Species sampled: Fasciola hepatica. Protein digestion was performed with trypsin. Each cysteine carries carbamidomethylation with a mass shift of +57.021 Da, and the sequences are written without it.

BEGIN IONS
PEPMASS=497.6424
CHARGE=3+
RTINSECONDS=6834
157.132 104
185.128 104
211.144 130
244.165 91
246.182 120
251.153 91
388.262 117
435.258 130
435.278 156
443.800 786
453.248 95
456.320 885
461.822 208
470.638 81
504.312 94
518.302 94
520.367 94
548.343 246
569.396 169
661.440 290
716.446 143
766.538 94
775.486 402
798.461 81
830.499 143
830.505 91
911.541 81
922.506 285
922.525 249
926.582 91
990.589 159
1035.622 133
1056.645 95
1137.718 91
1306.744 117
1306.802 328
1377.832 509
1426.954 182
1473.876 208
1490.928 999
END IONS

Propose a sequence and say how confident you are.
LALHILNM[Oxidation]LPIVK
Estimated confidence: 0.99

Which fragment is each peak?
* 456.320 = y4
* 1377.832 = y12
* 775.486 = b7
* 1306.802 = y11
* 661.440 = b6
* 922.525 = b8
* 569.396 = y5
* 435.278 = b4
* 716.446 = y6
* 1035.622 = b9
* 211.144 = int LP
* 246.182 = y2
* 157.132 = a2
* 185.128 = b2
* 453.248 = b8-17^2+
* 1056.645 = y9
* 518.302 = b9^2+
* 251.153 = int LH

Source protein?
Myoferlin (D915_000973, A0A4E0RXP6), residues 1233 to 1245.

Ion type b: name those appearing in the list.
b2, b4, b6, b7, b8 and b9.

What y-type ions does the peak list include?
y2, y4, y5, y6, y9, y11 and y12.

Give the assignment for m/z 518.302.
The ion at m/z 518.302 is b9^2+, corresponding to the first 9 residues (LALHILNML), charge 2+.